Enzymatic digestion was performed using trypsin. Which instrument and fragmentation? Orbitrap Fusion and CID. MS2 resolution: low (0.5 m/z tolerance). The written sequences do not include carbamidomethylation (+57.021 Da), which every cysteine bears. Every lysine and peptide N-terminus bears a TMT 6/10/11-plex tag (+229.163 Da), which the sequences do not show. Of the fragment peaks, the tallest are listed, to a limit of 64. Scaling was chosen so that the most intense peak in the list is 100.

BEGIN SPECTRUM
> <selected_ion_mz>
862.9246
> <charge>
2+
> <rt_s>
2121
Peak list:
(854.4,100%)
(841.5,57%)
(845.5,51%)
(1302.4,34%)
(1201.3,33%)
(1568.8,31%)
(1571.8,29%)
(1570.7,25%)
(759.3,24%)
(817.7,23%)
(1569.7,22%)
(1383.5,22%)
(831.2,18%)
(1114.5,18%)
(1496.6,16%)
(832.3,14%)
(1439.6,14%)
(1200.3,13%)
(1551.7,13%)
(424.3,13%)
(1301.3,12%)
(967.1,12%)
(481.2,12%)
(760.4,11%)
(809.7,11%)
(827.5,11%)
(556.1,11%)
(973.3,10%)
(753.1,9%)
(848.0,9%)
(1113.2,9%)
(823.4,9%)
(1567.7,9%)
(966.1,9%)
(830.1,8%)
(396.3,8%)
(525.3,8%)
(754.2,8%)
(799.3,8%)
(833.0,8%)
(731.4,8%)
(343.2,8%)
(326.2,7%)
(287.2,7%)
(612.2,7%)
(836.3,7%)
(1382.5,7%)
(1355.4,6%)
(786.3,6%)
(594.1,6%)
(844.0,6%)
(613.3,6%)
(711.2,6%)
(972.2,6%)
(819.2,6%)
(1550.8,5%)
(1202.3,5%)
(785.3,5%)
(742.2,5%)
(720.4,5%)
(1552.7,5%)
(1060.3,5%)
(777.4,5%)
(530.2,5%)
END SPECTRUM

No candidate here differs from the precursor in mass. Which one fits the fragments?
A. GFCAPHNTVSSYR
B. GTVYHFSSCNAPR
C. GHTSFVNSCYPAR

Best fit: C
Matched b and y ion counts: 5 for A, 5 for B and 15 for C.

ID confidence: secure
Explained peaks: b9-18 1201.3; b5 759.3; y10 1200.3; b2 424.3; y11 1301.3; b5 M+1 760.4; y6 753.1; y9 1113.2; y8 966.1; a2 396.3; b3 525.3; a5 731.4; y3 343.2; y3-17 326.2; b1 287.2; b4 612.2; b10 1382.5; b4-18 594.1; b7 972.2; b12 1550.8; b9-18 M+1 1202.3; b8^2 530.2